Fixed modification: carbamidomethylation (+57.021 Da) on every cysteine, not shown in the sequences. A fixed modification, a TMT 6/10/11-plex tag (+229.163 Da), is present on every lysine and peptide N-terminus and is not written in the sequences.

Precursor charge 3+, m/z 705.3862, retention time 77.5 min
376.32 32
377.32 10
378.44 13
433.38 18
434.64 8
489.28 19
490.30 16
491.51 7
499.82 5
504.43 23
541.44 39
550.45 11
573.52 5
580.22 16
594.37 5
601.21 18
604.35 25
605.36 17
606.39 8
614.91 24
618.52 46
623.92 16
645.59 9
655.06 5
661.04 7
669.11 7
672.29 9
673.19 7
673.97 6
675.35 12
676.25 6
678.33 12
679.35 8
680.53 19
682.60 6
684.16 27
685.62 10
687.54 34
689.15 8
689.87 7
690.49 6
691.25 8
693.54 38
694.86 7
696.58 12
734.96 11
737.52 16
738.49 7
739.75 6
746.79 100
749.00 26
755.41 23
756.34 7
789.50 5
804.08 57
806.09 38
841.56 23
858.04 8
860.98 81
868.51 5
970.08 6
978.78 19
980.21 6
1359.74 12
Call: GLHGICMTFLHNAGK
Assignment confidence: 0.99
Calculated mass: 2113.1331 Da
Explained intensity: 45%
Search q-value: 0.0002
Protein: Stanniocalcin-2 (STC2, O76061)
Explained peaks:
376.32 32 y_1
377.32 10 y_1 M+1
378.44 13 y_5++
433.38 18 y_2
434.64 8 b_6++ or y_6++
489.28 19 ?
490.30 16 ?
491.51 7 ?
499.82 5 ?
504.43 23 y_3
541.44 39 b_8-H2O++
550.45 11 ?
573.52 5 ?
580.22 16 ?
594.37 5 b_4
601.21 18 ?
604.35 25 ?
605.36 17 ?
606.39 8 ?
614.91 24 b_9-H2O++
618.52 46 y_4
623.92 16 b_9++
645.59 9 ?
655.06 5 ?
661.04 7 ?
669.11 7 ?
672.29 9 ?
673.19 7 ?
673.97 6 ?
675.35 12 ?
676.25 6 ?
678.33 12 ?
679.35 8 ?
680.53 19 b_10++
682.60 6 ?
684.16 27 ?
685.62 10 ?
687.54 34 ?
689.15 8 ?
689.87 7 ?
690.49 6 ?
691.25 8 ?
693.54 38 ?
694.86 7 ?
696.58 12 ?
734.96 11 ?
737.52 16 y_5-H2O
738.49 7 ?
739.75 6 ?
746.79 100 ?
749.00 26 b_11++
755.41 23 y_5
756.34 7 y_5 M+1
789.50 5 y_12++
804.08 57 ?
806.09 38 b_12++
841.56 23 b_13++
858.04 8 y_13++
860.98 81 b_14-H2O++
868.51 5 y_6
970.08 6 ?
978.78 19 ?
980.21 6 ?
1359.74 12 b_10

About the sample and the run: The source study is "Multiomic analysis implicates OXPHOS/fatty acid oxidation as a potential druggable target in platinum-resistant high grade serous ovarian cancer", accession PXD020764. Source organism: Homo sapiens. Sample details: material: cells; health: high grade serous ovarian cancer; extract: acetyl-lysine peptide enrichment (acetylome); multiplexed conditions: cell line pairs (platinum-sensitive and resistant), carboplatin 8 h, 24 h or vehicle, plus bridge channel. Peptides were produced with trypsin as the protease. Spectra from Orbitrap Fusion, fragmentation method CID. Fragment tolerance: 0.5 m/z.